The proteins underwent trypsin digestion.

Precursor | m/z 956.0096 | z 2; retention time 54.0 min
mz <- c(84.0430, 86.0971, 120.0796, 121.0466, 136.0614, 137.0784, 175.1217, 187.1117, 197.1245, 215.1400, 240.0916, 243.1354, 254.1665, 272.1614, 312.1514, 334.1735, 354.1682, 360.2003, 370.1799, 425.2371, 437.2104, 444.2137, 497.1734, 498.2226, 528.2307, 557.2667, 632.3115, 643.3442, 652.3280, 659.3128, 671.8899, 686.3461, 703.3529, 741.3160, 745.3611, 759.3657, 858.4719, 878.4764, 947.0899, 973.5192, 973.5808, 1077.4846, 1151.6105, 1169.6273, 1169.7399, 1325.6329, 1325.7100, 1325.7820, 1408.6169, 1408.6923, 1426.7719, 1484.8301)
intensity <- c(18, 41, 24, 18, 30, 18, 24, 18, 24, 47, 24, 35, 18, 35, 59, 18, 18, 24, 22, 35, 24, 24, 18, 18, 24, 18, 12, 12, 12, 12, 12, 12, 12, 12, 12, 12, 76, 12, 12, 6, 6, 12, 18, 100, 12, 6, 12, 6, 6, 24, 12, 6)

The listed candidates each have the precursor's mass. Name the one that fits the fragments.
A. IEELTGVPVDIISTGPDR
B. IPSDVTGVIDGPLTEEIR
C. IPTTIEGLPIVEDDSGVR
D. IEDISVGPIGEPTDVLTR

Select A (IEELTGVPVDIISTGPDR). How many b and y ions match? 11 for A, 2 for B, 1 for C and 2 for D.

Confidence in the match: 0.99
Peak annotations:
immonium E-H2O	84.0430
immonium L/I	86.0971
y1	175.1217
a2	215.1400
b2	243.1354
internal LTG	272.1614
b3-H2O	354.1682
y3-NH3	370.1799
internal PVDI	425.2371
y4	444.2137
y5-NH3	528.2307
y6	632.3115
b6	643.3442
y7	745.3611
y8	858.4719
y9	973.5192
y11-H2O	1151.6105
y11	1169.6273
y13	1325.7100
y14	1426.7719